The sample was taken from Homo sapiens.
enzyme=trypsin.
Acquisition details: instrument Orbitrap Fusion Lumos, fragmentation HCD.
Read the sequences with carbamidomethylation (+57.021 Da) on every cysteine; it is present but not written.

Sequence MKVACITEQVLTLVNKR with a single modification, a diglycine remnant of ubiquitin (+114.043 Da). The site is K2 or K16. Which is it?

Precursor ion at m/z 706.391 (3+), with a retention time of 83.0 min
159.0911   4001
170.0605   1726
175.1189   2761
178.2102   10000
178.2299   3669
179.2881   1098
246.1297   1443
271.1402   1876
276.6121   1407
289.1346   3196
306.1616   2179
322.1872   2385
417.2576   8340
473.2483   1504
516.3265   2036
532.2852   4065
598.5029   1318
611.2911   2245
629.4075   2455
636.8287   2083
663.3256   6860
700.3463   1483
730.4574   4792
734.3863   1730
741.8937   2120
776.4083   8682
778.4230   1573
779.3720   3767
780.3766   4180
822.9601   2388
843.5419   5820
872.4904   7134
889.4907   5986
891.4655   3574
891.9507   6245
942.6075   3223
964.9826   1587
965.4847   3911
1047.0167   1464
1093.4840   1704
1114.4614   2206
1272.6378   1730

The modification sits at K2, so the peptide is MK(gg)VACITEQVLTLVNKR. y6 at 730.4574, y7 at 843.5419 and y15++ at 872.4904 can be matched with the modification on K2, but not with it on K16.

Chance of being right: 99%
Explained peaks: 417.2576 is y3 | 872.4904 is y15++ | 843.5419 is y7 | 730.4574 is y6 | 942.6075 is y8 | 175.1189 is y1 | 629.4075 is y5 | 822.9601 is y14++ | 516.3265 is y4 | 473.2483 is b3